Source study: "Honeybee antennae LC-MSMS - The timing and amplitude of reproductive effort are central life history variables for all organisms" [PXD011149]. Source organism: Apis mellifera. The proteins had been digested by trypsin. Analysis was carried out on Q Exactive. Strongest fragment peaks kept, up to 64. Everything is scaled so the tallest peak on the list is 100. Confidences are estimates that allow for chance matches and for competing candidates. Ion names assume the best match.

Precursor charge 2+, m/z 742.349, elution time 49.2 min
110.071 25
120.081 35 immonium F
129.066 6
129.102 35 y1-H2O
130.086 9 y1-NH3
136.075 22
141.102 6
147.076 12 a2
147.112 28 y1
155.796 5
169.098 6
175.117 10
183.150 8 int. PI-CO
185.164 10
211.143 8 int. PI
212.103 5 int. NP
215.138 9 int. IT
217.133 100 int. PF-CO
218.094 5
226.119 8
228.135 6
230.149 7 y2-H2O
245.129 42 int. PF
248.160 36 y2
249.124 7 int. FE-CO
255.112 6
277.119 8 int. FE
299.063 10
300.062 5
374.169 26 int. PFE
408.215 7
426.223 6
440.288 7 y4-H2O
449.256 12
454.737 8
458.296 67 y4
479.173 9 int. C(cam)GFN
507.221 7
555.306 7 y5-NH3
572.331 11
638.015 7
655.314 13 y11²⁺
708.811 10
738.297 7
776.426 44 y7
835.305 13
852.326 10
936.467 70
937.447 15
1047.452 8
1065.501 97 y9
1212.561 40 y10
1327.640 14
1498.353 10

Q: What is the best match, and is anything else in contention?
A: SSPFEC(cam)GFNPITK
ID confidence: firm, 99%
Close rivals: nothing close

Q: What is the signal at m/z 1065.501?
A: The peak at m/z 1065.501 is y9: the last 9 residues (ECGFNPITK), charge 1+.